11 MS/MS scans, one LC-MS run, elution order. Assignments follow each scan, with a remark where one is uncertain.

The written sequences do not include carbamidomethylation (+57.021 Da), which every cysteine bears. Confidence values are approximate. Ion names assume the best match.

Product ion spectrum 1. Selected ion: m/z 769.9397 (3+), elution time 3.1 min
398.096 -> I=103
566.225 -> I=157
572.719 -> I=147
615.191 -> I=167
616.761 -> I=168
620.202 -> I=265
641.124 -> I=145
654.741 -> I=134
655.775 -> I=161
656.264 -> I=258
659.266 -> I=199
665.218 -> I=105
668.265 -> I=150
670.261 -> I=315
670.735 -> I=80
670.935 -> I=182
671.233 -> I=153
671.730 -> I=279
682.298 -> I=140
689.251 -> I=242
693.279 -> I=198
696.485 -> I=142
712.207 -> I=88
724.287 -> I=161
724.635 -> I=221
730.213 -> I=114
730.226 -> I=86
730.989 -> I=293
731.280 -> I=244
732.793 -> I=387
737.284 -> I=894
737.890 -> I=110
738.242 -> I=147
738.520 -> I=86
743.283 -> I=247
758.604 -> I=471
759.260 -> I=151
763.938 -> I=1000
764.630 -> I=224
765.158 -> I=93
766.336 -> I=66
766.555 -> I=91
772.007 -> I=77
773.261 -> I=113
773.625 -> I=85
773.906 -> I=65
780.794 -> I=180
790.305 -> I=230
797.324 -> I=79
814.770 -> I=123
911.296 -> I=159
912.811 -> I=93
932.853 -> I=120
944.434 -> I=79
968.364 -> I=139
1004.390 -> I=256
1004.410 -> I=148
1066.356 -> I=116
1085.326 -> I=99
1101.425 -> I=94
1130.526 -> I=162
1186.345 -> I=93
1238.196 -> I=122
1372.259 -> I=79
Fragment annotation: {"y5": 615.191, "y10++": 620.202, "b12-NH3++": 659.266, "y11++": 670.735, "y6-H2O": 712.207, "y6": 730.226, "parent-H3PO4+++": 737.284, "parent-H2O+++": 763.938, "b14-H2O++": 780.794, "y16++": 911.296, "b9": 968.364, "b18++": 1004.390, "y9-NH3": 1085.326}
Rank 1: EDKNGHDGDTHQEDDGEKS[Phospho]D
Assignment confidence: 90%
Theoretical neutral mass: 2306.8197 Da; Precursor error: -9.7 ppm; Taxon: Homo sapiens; Neutral mass: 2306.797 Da

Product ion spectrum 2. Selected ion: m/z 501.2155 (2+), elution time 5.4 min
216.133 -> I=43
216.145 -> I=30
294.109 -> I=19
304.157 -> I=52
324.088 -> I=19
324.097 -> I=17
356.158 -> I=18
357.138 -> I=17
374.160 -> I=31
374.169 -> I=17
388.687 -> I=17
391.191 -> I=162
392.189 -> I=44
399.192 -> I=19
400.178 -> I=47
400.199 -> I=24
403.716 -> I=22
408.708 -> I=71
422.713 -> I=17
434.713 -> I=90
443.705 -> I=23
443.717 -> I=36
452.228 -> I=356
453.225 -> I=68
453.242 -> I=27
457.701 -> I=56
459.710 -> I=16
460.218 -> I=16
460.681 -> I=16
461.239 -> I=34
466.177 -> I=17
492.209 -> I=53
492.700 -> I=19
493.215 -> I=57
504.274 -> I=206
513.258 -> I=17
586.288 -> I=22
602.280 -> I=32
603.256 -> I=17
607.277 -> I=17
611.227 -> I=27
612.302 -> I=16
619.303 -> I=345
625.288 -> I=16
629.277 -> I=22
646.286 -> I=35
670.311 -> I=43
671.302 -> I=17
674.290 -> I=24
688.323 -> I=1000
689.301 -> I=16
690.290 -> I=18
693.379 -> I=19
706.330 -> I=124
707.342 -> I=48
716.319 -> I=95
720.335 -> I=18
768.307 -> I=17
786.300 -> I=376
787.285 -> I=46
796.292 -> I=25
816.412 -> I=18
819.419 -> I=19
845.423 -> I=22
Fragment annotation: {"b2": 216.133, "y2": 304.157, "y3-NH3": 374.169, "y3": 391.191, "b4-H3PO4": 400.178, "y7-H3PO4++": 408.708, "parent-H3PO4++": 452.228, "y7++": 457.701, "parent-H2O++": 492.209, "parent-NH3++": 492.700, "y4": 504.274, "b5-H3PO4": 513.258, "y5-NH3": 602.280, "y5": 619.303, "y6-H3PO4": 688.323, "y6": 786.300, "y7-H3PO4": 816.412}
Rank 1: SKS[Phospho]DLSER
Assignment confidence: 99%
Theoretical neutral mass: 1000.4227 Da; Precursor error: -6.2 ppm; Taxon: Homo sapiens; Neutral mass: 1000.416 Da

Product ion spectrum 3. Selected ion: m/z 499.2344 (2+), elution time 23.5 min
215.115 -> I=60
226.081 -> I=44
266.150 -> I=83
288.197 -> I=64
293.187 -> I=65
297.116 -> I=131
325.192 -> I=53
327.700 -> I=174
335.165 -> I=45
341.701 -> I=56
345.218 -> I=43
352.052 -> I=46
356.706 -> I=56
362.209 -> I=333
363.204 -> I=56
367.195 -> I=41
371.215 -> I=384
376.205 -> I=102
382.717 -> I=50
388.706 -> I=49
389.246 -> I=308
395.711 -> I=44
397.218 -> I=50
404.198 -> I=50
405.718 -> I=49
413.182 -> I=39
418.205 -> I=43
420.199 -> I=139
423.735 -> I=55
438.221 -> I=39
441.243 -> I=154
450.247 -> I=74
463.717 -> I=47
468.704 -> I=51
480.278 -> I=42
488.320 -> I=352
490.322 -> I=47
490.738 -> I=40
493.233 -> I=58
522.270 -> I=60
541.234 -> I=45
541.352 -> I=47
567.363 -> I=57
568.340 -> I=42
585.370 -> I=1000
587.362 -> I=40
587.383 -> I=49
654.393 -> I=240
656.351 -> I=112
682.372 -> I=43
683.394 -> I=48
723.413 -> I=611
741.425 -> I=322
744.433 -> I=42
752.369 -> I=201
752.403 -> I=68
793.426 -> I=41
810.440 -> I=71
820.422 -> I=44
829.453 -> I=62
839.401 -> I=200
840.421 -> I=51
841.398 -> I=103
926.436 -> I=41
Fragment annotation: {"y5++": 293.187, "y6-H3PO4++": 327.700, "y7-H3PO4++": 371.215, "y3": 389.246, "y7++": 420.199, "parent-H3PO4++": 450.247, "y8++": 463.717, "y4": 488.320, "y5-H2O": 567.363, "y5-NH3": 568.340, "y5": 585.370, "y6-H3PO4": 654.393, "y7-H3PO4": 741.425, "y6": 752.369, "y7": 839.401, "y8": 926.436}
Rank 1: ASSS[Phospho]PVTLR
Assignment confidence: 99%
Theoretical neutral mass: 996.4641 Da; Precursor error: -9.9 ppm; Taxon: Homo sapiens; Neutral mass: 996.454 Da

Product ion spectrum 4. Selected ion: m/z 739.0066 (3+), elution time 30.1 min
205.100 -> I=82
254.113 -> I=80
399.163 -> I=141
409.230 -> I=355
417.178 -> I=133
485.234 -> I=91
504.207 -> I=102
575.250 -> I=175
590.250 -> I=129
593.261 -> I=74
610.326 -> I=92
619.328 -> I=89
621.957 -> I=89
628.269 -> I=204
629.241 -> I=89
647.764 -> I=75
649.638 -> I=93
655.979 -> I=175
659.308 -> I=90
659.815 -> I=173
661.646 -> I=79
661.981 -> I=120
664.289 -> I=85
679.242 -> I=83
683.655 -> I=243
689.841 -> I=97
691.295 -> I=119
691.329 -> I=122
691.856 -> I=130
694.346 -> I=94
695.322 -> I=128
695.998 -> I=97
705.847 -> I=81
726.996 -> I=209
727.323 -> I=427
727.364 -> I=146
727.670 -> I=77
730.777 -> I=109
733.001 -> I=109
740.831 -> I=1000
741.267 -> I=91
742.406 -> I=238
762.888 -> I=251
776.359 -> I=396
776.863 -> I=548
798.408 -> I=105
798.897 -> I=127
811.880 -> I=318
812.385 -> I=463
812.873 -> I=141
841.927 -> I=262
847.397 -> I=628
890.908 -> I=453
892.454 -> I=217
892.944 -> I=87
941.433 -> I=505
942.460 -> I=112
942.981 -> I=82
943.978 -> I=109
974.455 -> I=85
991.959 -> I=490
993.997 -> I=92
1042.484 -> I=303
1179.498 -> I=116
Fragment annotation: {"a2": 205.100, "y3": 409.230, "b4-H2O": 417.178, "b5-H2O": 504.207, "b6-H2O": 575.250, "b6": 593.261, "y11-H3PO4++": 610.326, "y11++": 659.308, "y18+++": 661.646, "y18+++ isotope": 661.981, "b7": 664.289, "y12-H3PO4++": 691.856, "y19+++": 695.322, "y13-H3PO4++": 727.364, "parent-H2O+++": 733.001, "y12++": 740.831, "y6": 742.406, "y14-H3PO4++": 762.888, "y13++": 776.359, "y13++ isotope": 776.863, "y15-H3PO4++": 798.408, "y14++": 811.880, "y14++ isotope": 812.385, "y16-H3PO4++": 841.927, "y15++": 847.397, "y16++": 890.908, "y17-H3PO4++": 892.454, "y17++": 941.433, "y18-H3PO4++": 942.981, "y18++": 991.959, "y19++": 1042.484}
Rank 1: MTTTSAAAYGTHLS[Phospho]PHVPHR
Assignment confidence: 90%
Not ruled out: MTTTSAAAYGT[Phospho]HLSPHVPHR (prob. 10%)
Theoretical neutral mass: 2214.0041 Da; Precursor error: -2.8 ppm; Taxon: Homo sapiens; Neutral mass: 2213.998 Da

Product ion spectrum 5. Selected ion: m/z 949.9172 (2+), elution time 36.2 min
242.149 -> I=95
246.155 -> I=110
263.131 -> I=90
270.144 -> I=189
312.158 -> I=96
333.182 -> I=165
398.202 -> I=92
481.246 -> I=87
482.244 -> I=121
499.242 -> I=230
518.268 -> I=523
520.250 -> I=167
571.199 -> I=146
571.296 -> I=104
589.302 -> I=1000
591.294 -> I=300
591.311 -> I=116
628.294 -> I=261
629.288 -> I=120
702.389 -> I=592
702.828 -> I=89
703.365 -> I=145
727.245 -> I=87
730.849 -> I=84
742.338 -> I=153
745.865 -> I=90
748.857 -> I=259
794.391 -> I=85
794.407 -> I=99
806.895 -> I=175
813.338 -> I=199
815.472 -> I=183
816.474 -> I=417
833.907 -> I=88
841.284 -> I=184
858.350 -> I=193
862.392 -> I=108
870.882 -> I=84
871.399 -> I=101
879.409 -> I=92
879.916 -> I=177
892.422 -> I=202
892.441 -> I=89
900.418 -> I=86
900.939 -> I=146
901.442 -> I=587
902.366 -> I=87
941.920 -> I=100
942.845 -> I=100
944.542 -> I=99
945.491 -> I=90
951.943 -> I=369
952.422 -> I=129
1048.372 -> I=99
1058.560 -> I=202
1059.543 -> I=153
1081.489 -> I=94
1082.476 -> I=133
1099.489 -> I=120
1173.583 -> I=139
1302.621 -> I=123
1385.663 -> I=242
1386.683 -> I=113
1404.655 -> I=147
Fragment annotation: {"internal QL": 242.149, "y2": 246.155, "b3-H2O": 270.144, "y3": 333.182, "b4-H2O": 398.202, "b5-H3PO4": 499.242, "y5": 518.268, "y6-H2O": 571.296, "y6": 589.302, "b6-H3PO4": 628.294, "y7": 702.389, "y13++": 742.338, "y15-H3PO4++": 806.895, "y8": 815.472, "b7": 841.284, "b8-H3PO4": 858.350, "parent-H3PO4++": 900.939, "y10": 1058.560, "b10-H3PO4": 1099.489, "y11": 1173.583, "y12": 1302.621, "y13-H3PO4": 1385.663}
Rank 1: TSVQT[Phospho]EDDQLIAGQSAR
Assignment confidence: 90%
Theoretical neutral mass: 1897.8419 Da; Precursor error: -11.6 ppm; Neutral mass: 1897.820 Da

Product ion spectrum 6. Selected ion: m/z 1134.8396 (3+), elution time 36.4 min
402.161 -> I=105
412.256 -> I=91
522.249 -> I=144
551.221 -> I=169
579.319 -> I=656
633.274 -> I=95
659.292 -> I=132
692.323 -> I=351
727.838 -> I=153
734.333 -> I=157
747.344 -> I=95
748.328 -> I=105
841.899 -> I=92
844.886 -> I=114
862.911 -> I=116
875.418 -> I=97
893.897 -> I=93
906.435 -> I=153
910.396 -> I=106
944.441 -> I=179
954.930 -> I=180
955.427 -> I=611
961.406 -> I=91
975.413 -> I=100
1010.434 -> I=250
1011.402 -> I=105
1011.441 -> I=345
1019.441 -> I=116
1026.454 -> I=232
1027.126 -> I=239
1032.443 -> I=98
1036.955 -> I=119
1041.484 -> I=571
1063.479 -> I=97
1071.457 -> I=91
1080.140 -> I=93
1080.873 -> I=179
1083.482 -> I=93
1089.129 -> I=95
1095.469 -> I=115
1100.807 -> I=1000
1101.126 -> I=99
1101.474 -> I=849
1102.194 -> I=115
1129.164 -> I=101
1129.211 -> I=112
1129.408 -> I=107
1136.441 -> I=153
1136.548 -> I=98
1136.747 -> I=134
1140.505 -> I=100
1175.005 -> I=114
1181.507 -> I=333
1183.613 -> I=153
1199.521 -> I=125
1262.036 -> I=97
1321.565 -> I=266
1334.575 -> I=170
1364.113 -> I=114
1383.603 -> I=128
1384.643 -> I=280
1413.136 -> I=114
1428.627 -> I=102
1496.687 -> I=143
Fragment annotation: {"b4": 551.221, "y5": 579.319, "y13++": 692.323, "y14++": 727.838, "b14++": 844.886, "y8": 944.441, "y18++": 954.930, "b17++": 1010.434, "y9": 1041.484, "b9": 1063.479, "y10-NH3": 1095.469, "parent-H3PO4+++": 1102.194, "parent-NH3+++": 1129.164, "b21++": 1181.507, "y23-NH3++": 1262.036, "y13": 1383.603}
Rank 1: YYHSPTNTVHMYPPEMAPSSAPPST[Phospho]PPTHK
Assignment confidence: 60%
Not ruled out: YYHSPTNTVHMYPPEMAPSSAPPS[Phospho]TPPTHK (prob. 20%); YYHSPTNTVHMYPPEMAPSSAPPSTPPT[Phospho]HK (prob. 5%)
Taxon: Homo sapiens; Neutral mass: 3401.497 Da

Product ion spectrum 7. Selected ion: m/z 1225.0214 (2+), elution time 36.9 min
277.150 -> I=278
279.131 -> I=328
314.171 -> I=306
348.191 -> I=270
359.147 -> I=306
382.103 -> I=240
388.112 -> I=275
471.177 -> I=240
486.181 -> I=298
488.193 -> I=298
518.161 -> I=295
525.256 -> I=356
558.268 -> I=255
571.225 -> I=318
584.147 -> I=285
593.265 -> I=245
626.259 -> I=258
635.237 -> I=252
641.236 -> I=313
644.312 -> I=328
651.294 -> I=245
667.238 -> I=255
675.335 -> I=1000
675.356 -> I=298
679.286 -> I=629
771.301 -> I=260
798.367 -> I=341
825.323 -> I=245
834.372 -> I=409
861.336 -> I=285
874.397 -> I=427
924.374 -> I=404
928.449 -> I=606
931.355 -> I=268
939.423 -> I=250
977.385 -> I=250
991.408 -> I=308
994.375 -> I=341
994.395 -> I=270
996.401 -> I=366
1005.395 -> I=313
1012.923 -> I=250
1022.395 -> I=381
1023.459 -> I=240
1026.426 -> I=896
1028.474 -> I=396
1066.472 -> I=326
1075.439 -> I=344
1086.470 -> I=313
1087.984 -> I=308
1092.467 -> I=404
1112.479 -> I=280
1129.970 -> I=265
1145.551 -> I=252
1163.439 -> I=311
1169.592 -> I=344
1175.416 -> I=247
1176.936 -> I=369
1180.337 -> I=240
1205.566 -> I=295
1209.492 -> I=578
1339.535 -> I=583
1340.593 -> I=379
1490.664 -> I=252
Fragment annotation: {"b2": 277.150, "b3": 348.191, "a6": 651.294, "y6": 675.335, "b6": 679.286, "y7-NH3": 825.323, "b8": 924.374, "y9-H3PO4": 928.449, "b9-NH3": 994.375, "y9": 1026.426, "b10-H2O": 1092.467, "y12": 1339.535}
Rank 1: YLAEDSNMSVPSEPSS[Phospho]PQSSTR
Assignment confidence: 75%
Not ruled out: YLAEDSNMSVPSEPS[Phospho]SPQSSTR (prob. 15%)
Taxon: Homo sapiens; Neutral mass: 2448.028 Da

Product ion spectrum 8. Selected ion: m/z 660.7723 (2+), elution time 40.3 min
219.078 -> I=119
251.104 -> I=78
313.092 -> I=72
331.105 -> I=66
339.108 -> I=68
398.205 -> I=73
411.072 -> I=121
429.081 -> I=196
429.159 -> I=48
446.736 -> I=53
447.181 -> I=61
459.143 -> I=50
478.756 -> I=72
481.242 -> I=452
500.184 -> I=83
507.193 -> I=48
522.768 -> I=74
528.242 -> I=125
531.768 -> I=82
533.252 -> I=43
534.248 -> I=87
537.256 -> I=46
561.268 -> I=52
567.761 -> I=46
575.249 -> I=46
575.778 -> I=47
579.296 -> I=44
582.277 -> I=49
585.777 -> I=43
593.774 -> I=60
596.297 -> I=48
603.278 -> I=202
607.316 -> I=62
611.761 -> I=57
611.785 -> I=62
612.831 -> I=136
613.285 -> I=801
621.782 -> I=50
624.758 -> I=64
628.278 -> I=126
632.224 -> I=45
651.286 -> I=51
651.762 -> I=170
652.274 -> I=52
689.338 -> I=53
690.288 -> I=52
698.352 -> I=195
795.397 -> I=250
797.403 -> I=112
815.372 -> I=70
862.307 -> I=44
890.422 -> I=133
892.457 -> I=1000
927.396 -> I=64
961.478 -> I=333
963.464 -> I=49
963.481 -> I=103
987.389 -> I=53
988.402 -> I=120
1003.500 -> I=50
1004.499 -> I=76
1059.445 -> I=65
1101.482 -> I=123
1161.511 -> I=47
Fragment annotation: {"b3-H3PO4": 331.105, "y7++": 398.205, "b3-H2O": 411.072, "b3": 429.081, "y8++": 446.736, "y9-H3PO4++": 481.242, "y4": 528.242, "y10-H3PO4++": 531.768, "parent-H3PO4++": 611.785, "parent-H2O++": 651.762, "y6": 698.352, "y7": 795.397, "b8-H2O": 862.307, "y8": 892.457, "y9-H3PO4": 961.478, "y9": 1059.445}
Rank 1: CTS[Phospho]PPGLSYMK
Assignment confidence: 98%
Theoretical neutral mass: 1319.5291 Da; Precursor error: +0.7 ppm; Taxon: Homo sapiens; Neutral mass: 1319.530 Da

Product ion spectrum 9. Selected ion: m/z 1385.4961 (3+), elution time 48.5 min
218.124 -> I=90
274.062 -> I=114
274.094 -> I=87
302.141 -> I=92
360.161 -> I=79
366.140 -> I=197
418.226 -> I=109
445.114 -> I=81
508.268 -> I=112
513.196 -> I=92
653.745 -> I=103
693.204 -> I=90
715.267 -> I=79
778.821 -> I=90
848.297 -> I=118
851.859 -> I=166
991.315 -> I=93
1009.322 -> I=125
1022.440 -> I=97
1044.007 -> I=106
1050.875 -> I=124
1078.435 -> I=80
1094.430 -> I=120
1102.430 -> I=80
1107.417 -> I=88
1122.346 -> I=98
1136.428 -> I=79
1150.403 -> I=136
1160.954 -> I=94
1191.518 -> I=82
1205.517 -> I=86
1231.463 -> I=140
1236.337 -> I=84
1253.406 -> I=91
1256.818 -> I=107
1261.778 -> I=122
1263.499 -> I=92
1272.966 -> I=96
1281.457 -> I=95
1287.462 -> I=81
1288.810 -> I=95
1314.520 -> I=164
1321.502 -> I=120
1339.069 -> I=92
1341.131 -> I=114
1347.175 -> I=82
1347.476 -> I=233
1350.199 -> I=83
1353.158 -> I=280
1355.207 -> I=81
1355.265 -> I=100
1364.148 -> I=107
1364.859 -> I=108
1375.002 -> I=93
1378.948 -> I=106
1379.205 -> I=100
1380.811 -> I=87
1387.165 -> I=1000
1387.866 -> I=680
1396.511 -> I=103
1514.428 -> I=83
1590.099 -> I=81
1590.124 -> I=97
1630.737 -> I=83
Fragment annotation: {"y4": 418.226, "b6": 693.204, "y14++": 778.821, "y16-H3PO4++": 851.859, "b10": 1122.346, "y11": 1205.517, "y23-NH3++": 1272.966, "y23++": 1281.457, "b12-NH3": 1347.476, "y29-H3PO4++": 1590.124}
Rank 1: EDEDGM[Oxidation]ANEDELDNTYTGS[Phospho]GDEDALS[Phospho]EEDDELGEAAK
Assignment confidence: 20%
Not ruled out: EDEDGM[Oxidation]ANEDELDNTY[Phospho]TGSGDEDALS[Phospho]EEDDELGEAAK (prob. 10%); EDEDGM[Oxidation]ANEDELDNTYT[Phospho]GSGDEDALS[Phospho]EEDDELGEAAK (prob. 10%); EDEDGM[Oxidation]ANEDELDNT[Phospho]YTGSGDEDALS[Phospho]EEDDELGEAAK (prob. 10%)
Neutral mass: 4153.466 Da

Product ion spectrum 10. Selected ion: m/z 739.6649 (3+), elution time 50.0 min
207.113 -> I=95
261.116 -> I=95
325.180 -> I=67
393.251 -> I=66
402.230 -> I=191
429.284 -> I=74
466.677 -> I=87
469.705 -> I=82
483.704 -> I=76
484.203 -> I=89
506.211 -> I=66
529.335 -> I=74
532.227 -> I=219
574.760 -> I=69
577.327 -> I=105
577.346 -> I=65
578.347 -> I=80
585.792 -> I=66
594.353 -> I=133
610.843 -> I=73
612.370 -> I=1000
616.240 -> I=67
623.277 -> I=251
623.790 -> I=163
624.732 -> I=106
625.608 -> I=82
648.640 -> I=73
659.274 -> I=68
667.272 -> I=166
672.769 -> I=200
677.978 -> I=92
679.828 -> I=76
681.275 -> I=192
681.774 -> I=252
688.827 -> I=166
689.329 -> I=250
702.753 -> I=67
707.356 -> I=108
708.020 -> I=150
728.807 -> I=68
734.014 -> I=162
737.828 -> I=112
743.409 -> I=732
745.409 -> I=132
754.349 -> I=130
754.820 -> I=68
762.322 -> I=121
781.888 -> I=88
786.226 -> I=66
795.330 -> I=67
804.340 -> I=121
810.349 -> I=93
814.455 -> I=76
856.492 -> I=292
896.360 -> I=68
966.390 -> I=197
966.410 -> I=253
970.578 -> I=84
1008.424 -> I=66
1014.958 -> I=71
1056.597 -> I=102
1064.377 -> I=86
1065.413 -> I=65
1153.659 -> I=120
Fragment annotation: {"y4": 402.230, "b10-H3PO4++": 483.704, "b10-H3PO4++ isotope": 484.203, "b11-H3PO4++": 532.227, "y11++": 577.327, "y6-H2O": 594.353, "y6": 612.370, "b12++": 624.732, "b13-NH3++": 672.769, "b13++": 681.275, "b13++ isotope": 681.774, "b14-H3PO4++": 688.827, "b14-H3PO4++ isotope": 689.329, "b14-H2O++": 728.807, "parent-NH3+++": 734.014, "y7": 743.409, "b15-H3PO4++": 754.349, "y8": 856.492, "b10-H3PO4": 966.410, "y10": 1056.597, "b10": 1064.377, "y11": 1153.659}
Rank 1: TSNS[Phospho]QHGNSAPSLLMPLPGTK
Assignment confidence: 25%
Not ruled out: TSNSQHGNS[Phospho]APSLLMPLPGTK (prob. 25%); TS[Phospho]NSQHGNSAPSLLMPLPGTK (prob. 20%); T[Phospho]SNSQHGNSAPSLLMPLPGTK (prob. 15%)
Taxon: Homo sapiens; Neutral mass: 2215.973 Da

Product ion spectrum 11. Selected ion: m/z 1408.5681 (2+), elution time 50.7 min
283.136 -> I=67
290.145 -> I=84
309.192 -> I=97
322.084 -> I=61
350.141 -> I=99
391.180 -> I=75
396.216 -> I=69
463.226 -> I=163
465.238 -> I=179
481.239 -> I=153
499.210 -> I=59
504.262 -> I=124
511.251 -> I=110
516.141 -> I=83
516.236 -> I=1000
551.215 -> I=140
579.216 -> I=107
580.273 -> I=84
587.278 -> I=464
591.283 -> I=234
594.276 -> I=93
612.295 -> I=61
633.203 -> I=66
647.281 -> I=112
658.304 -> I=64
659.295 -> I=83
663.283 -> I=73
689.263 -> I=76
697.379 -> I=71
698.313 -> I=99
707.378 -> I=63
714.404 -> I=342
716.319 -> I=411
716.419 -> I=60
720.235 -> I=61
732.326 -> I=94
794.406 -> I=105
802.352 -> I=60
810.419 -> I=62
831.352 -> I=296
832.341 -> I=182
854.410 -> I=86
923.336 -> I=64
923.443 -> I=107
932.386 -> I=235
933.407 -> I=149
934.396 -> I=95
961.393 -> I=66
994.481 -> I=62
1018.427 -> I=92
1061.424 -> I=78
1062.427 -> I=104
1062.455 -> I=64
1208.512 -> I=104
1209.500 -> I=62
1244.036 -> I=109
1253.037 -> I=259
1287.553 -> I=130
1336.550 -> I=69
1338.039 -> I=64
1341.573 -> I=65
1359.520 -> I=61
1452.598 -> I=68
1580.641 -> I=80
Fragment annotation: {"y2": 290.145, "b6-H3PO4": 481.239, "y4-NH3": 499.210, "internal PGIQD": 511.251, "y4": 516.236, "b6": 579.216, "y5": 587.278, "internal PGIQDT": 612.295, "b7-H2O": 689.263, "y6-H2O": 698.313, "y6": 716.319, "y7": 831.352, "b9": 923.336, "y8": 932.386, "b10-H2O": 1018.427, "y9": 1061.424, "y9 isotope": 1062.427, "y10": 1208.512, "y23-H2O++": 1244.036, "y23++": 1253.037, "y24-H3PO4++": 1287.553, "y12": 1336.550, "y14": 1580.641}
Rank 1: GSS[Phospho]PGIQDTLEAEDGAFETDEAPEDR
Assignment confidence: 95%
Not ruled out: GS[Phospho]SPGIQDTLEAEDGAFETDEAPEDR (prob. 5%)
Theoretical neutral mass: 2815.1345 Da; Precursor error: -4.6 ppm; Taxon: Homo sapiens; Neutral mass: 2815.122 Da

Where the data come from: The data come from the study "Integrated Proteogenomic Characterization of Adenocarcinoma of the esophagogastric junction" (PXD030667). The analysed material came from Homo sapiens. Enzymatic digestion was performed using trypsin. MS/MS acquired on autoflex.